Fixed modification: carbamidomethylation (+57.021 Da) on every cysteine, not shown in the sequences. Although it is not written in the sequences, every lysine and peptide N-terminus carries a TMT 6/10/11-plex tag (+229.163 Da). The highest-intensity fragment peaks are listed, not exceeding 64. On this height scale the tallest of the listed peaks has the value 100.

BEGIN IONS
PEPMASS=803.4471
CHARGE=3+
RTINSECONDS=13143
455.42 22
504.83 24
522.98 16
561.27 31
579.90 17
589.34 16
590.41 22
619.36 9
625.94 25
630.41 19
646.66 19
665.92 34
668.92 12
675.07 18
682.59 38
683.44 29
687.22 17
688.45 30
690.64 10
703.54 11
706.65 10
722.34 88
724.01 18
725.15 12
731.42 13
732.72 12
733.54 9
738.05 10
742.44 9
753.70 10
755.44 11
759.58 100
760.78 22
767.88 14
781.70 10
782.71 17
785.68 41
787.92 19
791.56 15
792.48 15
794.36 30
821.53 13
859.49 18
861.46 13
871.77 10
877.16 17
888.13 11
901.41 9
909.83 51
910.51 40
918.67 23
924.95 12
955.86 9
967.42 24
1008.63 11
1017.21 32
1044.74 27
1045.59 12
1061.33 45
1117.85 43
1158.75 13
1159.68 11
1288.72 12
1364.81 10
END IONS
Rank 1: AHLVQMVIENPFLNGEVIR, probability 99%
Calculated mass: 2407.3249 Da
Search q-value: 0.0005
Termini: one end was not made by the enzyme
Order not fixed by the main ion series: H2-M6, F12-L13, G15-V17
Fragment assignments: 1061.33: b17++ | 1117.85: b18++ | 682.59: b10++ | 561.27: b8++ | 1044.74: y9 | 625.94: b9++ | 504.83: b7++ | 918.67: b14++ | 455.42: b6++ | 579.90: y10++ | 687.22: y6 | 522.98: y9++ | 861.46: b13++ | 1158.75: y10 | 731.42: b11++ | 1045.59: y9 M+1 | 1159.68: y10 M+1 | 1008.63: b7 | 703.54: y18+++ | 1364.81: b10

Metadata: The biological source of the sample is Rattus norvegicus. Sample conditions: strain: Han Wistar (RjHan:WI); time: 12 weeks on diet; diet: CDAA and CSAA animals mixed in one TMT plex. Protease: trypsin. Instrument used: Orbitrap Fusion Lumos. Fragmentation used: CID. The fragment scans are low resolution (about ±0.5 m/z).